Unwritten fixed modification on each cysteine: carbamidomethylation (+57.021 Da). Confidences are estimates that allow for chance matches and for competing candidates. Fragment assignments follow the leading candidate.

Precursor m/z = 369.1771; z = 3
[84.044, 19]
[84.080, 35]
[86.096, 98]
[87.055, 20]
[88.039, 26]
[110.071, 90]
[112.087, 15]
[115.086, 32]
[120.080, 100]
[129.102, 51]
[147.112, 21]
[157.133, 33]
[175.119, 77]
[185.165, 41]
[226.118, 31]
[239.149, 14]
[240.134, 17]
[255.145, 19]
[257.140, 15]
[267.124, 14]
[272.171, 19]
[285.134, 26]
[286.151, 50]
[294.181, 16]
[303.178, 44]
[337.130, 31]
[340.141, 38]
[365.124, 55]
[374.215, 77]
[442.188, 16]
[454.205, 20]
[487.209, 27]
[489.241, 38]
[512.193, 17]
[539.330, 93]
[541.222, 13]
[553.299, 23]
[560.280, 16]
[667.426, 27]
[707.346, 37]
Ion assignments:
* 84.044 = imm. Q-NH3
* 87.055 = a1
* 88.039 = imm. D
* 110.071 = imm. H
* 112.087 = imm. R-NH3
* 120.080 = imm. F
* 175.119 = y1
* 286.151 = y2-NH3
* 303.178 = y2
* 374.215 = y3
* 489.241 = y4
* 560.280 = y5
* 707.346 = y6
Candidates, best first:
#1 NFHFADAQR	very high, 99%
Formula: C49H68N16O14
Share of listed intensity explained: 42%
Cleavages seen: 6 of 8
Taxon: Toxoplasma gondii
Measured neutral mass: 1104.509 Da

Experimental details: Biological source: Toxoplasma gondii ME49. For digestion, trypsin was used. Instrument | Orbitrap Eclipse.